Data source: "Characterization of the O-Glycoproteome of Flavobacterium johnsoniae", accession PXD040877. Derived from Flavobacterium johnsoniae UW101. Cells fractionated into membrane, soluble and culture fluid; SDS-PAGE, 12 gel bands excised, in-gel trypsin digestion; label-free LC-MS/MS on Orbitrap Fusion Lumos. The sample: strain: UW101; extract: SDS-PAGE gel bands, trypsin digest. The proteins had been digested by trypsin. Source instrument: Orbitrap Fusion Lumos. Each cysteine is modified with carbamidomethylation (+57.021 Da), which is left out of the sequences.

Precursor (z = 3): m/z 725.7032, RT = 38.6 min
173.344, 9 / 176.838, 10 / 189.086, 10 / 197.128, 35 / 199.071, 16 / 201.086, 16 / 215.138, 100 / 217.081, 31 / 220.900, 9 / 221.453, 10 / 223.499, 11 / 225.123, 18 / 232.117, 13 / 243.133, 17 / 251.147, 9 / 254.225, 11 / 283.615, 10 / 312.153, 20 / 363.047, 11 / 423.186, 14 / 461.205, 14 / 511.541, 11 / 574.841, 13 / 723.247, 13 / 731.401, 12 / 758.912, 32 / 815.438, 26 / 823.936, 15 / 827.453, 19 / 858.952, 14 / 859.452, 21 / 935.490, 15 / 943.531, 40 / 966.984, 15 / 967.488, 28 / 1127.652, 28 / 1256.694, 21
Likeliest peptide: EISEAEM(+15.99)IEAIKFAHEAIK
Conf.: 90%
Mods: oxidation on M7 | Chemical formula: C96H155N23O32S | Error: -2.4 ppm | Bond coverage: 7 of 18 | Protein: Polyribonucleotide nucleotidyltransferase (pnp, A5FJZ1) | Location: 197-215 | Measured neutral mass: 2174.088 Da | Stretches of unproven order: E1-I2, S3-E4, A5-E6, M7-I8, A10-I11, F13-K19
Ions assigned: 215.138 -> a2 | 943.531 -> y8 | 758.912 -> y13++ | 217.081 -> internal SE | 1127.652 -> y10 | 967.488 -> y17++ M+1 | 815.438 -> y7 | 859.452 -> y15++ M+1 | 1256.694 -> y11 | 312.153 -> b3-H2O | 225.123 -> b2-H2O | 243.133 -> b2 | 199.071 -> internal SE-H2O | 201.086 -> internal EA | 966.984 -> y17++ | 858.952 -> y15++ | 461.205 -> internal AEM(+15.99)I | 189.086 -> internal SE-CO